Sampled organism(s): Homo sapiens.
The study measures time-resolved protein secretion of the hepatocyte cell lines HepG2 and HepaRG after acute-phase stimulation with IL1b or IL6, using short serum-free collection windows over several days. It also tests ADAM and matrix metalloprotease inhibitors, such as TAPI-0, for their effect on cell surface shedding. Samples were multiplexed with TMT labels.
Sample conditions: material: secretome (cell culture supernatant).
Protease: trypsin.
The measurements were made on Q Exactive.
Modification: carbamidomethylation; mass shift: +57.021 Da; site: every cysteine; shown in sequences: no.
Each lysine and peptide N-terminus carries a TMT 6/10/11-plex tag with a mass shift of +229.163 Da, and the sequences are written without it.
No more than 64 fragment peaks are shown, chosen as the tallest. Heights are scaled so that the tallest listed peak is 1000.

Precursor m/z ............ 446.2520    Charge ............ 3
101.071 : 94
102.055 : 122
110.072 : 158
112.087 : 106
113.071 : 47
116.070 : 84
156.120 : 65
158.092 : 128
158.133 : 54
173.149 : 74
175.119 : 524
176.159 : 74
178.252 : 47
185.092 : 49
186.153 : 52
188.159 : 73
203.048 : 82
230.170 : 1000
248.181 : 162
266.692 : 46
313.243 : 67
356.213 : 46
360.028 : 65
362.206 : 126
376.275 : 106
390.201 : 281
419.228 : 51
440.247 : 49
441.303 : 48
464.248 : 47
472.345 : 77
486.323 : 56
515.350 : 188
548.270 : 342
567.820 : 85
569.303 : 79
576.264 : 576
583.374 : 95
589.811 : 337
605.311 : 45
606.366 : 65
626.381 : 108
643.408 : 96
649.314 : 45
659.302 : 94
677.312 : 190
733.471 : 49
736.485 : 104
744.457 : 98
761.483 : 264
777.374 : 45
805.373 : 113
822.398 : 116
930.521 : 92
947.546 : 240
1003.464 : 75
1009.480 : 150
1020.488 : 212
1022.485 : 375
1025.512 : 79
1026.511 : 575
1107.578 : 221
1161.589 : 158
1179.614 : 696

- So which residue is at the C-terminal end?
  R = arginine.

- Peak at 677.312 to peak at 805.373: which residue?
  The gap comes to 128.061. The residue that fits is glutamine (Q), residue mass 128.059.

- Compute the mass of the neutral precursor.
  From (m/z − 1.00728) × 3 we get 1335.734 Da.

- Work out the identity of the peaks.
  [(101.07, "imm(Q)"), (102.06, "imm(E)"), (112.09, "imm(R-NH3)"), (158.09, "y1-NH3+"), (175.12, "y1+"), (230.17, "tag ion"), (266.69, "y2++"), (362.21, "a1+"), (390.20, "b1+"), (419.23, "a2+"), (440.25, "p-H2O+++"), (515.35, "y2-NH3+"), (548.27, "a3+"), (576.26, "b3+"), (643.41, "y3-NH3+"), (649.31, "a4+"), (659.30, "b4-H2O+"), (677.31, "b4+"), (744.46, "y4-NH3+"), (761.48, "y4+"), (777.37, "a5+"), (805.37, "b5+"), (930.52, "y6-NH3+"), (947.55, "y6+")]

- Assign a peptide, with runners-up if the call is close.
  CGETQKR (0.95)

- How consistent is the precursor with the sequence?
  Computed m/z 446.2518, giving +0.5 ppm error.

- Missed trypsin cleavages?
  The enzyme failed to cut after K6, giving a count of 1.

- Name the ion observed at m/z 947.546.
  The peak at m/z 947.546 is the ion y6+, which here means the last 6 residues (GETQKR), charge 1+.